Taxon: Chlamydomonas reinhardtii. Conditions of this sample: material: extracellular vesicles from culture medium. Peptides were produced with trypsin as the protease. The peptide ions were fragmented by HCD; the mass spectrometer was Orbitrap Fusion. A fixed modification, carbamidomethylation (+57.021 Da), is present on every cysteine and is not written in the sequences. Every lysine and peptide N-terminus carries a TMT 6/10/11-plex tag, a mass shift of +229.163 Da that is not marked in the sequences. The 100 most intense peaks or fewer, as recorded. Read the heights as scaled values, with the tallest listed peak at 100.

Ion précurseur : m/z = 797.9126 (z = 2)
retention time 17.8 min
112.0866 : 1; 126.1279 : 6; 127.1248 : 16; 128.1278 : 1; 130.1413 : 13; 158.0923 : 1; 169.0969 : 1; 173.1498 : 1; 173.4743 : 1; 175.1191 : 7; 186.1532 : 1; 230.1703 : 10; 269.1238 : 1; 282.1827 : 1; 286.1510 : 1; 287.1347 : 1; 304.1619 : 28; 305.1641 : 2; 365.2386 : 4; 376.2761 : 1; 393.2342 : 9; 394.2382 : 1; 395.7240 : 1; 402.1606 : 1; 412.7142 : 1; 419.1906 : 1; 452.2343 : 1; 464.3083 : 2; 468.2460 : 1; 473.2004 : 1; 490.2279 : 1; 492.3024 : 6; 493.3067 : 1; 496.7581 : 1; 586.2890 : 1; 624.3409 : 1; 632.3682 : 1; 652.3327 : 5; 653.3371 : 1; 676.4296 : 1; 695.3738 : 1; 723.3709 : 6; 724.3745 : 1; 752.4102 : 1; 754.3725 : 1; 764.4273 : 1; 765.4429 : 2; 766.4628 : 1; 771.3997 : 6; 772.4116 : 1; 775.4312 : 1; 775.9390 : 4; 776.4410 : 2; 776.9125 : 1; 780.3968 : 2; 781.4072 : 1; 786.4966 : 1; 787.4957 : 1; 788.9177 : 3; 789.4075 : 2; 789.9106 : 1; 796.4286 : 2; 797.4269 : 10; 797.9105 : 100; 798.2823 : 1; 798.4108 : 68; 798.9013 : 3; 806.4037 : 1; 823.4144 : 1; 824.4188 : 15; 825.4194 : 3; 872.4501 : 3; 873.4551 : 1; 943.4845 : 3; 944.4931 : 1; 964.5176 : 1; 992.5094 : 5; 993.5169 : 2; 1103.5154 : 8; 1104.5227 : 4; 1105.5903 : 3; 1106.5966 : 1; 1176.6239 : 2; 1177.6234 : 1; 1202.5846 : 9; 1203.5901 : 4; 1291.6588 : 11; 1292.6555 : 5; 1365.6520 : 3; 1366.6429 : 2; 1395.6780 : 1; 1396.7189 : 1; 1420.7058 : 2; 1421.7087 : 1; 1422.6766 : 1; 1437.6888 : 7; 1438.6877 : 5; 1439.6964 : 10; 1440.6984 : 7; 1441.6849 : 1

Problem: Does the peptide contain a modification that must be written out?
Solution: Negative.

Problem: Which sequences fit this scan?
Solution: YVCATPALADER (99%)

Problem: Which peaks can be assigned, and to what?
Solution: 797.9105 precursor^2+ | 798.4108 precursor^2+ M+1 | 304.1619 y2 | 127.1248 reporter ion | 824.4188 b5 | 130.1413 reporter ion | 1291.6588 b10 | 230.1703 whole tag | 393.2342 b1 | 1202.5846 y11 | 1103.5154 y10 | 175.1191 y1 | 723.3709 b4 | 771.3997 y7 | 492.3024 b2 | 126.1279 reporter ion | 992.5094 b7 | 1292.6555 b10 M+1 | 652.3327 b3 | 365.2386 a1 | 1104.5227 y10 M+1 | 1203.5901 y11 M+1 | 825.4194 b5 M+1 | 1105.5903 b8 | 943.4845 y9 | 872.4501 y8 | 796.4286 a5 | 305.1641 y2 M+1 | 464.3083 a2 | 993.5169 b7 M+1 | 1420.7058 b11 | 1176.6239 b9 | 806.4037 b5-H2O | 695.3738 a4 | 944.4931 y9 M+1 | 724.3745 b4 M+1 | 1421.7087 b11 M+1 | 754.3725 y7-NH3 | 624.3409 a3 | 287.1347 y2-NH3 | 402.1606 y3-NH3 | 468.2460 internal PALAD | 419.1906 y3 | 169.0969 internal PA | 653.3371 b3 M+1 | 1106.5966 b8 M+1 | 394.2382 b1 M+1 | 964.5176 a7 | 128.1278 reporter ion | 158.0923 y1-NH3 | 490.2279 y4 | 586.2890 y5-NH3 | 1177.6234 b9 M+1 | 286.1510 y2-H2O | 493.3067 b2 M+1 | 282.1827 internal PAL | 112.0866 immonium R-NH3 | 473.2004 y4-NH3 | 873.4551 y8 M+1